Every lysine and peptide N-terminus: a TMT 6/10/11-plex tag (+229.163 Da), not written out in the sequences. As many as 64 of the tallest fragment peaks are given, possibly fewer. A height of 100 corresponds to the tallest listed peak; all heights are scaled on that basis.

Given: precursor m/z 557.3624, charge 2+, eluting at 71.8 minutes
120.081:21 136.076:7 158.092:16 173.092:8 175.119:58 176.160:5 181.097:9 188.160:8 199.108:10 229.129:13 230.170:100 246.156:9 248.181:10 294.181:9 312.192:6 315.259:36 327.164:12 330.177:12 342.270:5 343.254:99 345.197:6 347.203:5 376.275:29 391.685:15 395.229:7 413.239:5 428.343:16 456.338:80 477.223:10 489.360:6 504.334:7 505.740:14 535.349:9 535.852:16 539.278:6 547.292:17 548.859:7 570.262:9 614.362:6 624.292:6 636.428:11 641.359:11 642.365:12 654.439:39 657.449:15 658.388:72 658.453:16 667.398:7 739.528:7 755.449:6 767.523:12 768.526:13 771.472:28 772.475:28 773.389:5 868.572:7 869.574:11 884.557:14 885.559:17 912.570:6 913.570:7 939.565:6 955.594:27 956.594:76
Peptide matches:
- LIPTITAR, probability 55%
- LIPTLTAR, probability 40%
I/L variants: identical fragment masses.
Peaks accounted for (first sequence):
intact tag	230.170
b(1)	343.254
b(2)	456.338
y(6)	658.388
y(1)	175.119
b(4)	654.439
a(1)	315.259
y(7) iso1	772.475
y(7)	771.472
a(2)	428.343
y(1)-NH3	158.092
y(2)-NH3	229.129
y(3)-NH3	330.177
b(5)	767.523
b(4)-H2O	636.428
y(6)-NH3	641.359
int. PT	199.108
int. PT-H2O	181.097
int. IPT-H2O	294.181
y(2)	246.156
int. TA	173.092
b(6)	868.572
a(5)	739.528
int. IPT	312.192
int. PTIT	413.239
y(3)	347.203

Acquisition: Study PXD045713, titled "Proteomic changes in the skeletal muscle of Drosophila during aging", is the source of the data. The biological material was derived from Drosophila melanogaster. The sample: run type: fraction series; strain: w1118; material: thorax (skeletal muscle), male; mixed conditions: age 1 week and 8 weeks; fraction: 13. Digestion of the proteins employed trypsin. Instrument used: Orbitrap Fusion. Fragmentation used: HCD.